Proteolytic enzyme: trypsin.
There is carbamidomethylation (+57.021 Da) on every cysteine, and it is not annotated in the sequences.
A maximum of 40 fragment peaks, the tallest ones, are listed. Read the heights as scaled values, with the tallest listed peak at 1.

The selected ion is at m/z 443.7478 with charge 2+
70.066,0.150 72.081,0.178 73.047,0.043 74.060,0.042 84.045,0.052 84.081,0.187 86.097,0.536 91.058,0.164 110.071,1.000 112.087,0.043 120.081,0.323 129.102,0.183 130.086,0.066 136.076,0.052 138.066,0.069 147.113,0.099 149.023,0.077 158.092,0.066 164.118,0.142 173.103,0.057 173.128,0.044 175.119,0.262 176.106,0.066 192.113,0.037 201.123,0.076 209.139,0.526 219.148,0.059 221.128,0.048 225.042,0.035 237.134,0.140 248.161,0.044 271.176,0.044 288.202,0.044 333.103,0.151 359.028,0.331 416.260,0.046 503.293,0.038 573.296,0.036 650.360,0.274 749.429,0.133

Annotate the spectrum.
imm. H = 110.07, imm. L/I = 86.10, a2 = 209.14, imm. F = 120.08, y5 = 650.36, y1 = 175.12, imm. V = 72.08, b2 = 237.13, y6 = 749.43, y1-17 = 158.09, y2 = 288.20, y2-17 = 271.18, imm. R-17 = 112.09, imm. T = 74.06, y4 = 503.29

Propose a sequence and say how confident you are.
HVFTNLR
Estimated confidence: 0.99

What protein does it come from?
DH domain-containing protein (A0A3Q0KQR6), residues 289 to 295; number of other genes with the same peptide: 4.